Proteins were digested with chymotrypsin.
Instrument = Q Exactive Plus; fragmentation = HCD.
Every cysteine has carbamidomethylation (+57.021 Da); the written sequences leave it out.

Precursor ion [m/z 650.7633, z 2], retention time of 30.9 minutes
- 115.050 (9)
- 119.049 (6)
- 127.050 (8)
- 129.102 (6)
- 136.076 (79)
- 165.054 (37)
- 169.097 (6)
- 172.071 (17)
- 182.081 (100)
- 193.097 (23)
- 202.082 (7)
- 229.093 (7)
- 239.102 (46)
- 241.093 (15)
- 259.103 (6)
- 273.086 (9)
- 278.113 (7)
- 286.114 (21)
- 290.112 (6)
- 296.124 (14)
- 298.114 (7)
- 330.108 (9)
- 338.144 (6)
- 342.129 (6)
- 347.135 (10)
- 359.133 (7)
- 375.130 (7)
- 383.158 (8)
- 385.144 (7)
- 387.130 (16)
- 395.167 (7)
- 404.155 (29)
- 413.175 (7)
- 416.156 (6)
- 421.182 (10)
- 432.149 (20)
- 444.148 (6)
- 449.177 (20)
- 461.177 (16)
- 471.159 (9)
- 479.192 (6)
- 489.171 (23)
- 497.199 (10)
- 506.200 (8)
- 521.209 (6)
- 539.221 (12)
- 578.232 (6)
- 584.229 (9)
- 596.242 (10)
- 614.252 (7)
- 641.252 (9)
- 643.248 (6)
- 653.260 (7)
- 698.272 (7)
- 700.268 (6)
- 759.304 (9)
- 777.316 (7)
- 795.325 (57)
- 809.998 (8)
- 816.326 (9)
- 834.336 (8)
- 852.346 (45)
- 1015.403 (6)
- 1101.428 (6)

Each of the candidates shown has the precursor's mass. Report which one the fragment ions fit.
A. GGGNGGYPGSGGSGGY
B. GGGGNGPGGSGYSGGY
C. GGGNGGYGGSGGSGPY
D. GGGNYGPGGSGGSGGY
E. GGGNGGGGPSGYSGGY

Option: D; peptide: GGGNYGPGGSGGSGGY. Compare the matched b and y ions: 11 for A, 8 for B, 5 for C, 16 for D and 9 for E.

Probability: 99%
Labelled peaks: b2 (115.050), immonium Y (136.076), b3 (172.071), y1 (182.081), internal GGS (202.082), internal GGN (229.093), y2 (239.102), internal GGSG (259.103), y3-H2O (278.113), b4 (286.114), y3 (296.124), y4 (383.158), internal PGGSGG (413.175), a5 (421.182), b5-NH3 (432.149), b5 (449.177), y6-H2O (479.192), b6-NH3 (489.171), y6 (497.199), b6 (506.200), y7 (584.229), y8 (641.252), b8-NH3 (643.248), y9 (698.272), b9-NH3 (700.268), y10-H2O (777.316), y10 (795.325), y11-H2O (834.336), y11 (852.346), y12 (1015.403), b15-H2O (1101.428)